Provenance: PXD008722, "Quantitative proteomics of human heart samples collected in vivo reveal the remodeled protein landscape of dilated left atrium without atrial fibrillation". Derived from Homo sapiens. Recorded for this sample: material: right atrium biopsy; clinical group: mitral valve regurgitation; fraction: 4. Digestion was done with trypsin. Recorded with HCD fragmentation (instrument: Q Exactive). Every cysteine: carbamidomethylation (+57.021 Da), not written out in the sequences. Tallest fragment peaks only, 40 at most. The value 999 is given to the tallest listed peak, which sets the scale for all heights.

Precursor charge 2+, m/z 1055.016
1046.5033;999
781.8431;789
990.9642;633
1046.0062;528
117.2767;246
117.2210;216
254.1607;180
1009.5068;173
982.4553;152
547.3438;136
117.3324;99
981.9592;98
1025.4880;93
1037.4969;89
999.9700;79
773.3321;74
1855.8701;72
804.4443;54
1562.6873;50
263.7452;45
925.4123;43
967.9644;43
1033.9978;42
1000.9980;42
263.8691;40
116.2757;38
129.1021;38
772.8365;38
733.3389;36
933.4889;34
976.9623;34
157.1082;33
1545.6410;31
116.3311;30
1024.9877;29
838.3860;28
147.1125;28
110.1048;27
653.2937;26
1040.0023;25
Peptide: RPGCFLCREEAADLSSLK (probable)
Mods: only the fixed ones; Molecular formula: C88H145N27O29S2; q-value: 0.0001; Protein: Peroxiredoxin-like 2A (PRXL2A, Q9BRX8); Position in protein: 82-99; Observed mass: 2108.017 Da; Order not shown by the fragments: G3-E9, A11-D13
Peak annotations: 147.11 = y1, 547.34 = y5, 804.44 = y8, 933.49 = y9, 1855.87 = y16, 976.96 = y17(2+), 254.16 = b2, 653.29 = b10(2+), 1562.69 = b13, 781.84 = b13(2+), 838.39 = b14(2+), 925.41 = b16(2+), 981.96 = b17(2+), 129.10 = y1-H2O, 967.96 = y17-H2O(2+), 1545.64 = b13-NH3, 772.84 = b13-H2O(2+), 773.33 = b13-NH3(2+), 1046.01 = p-H2O(2+), 1046.50 = p-NH3(2+), 982.46 = b17(2+) 13C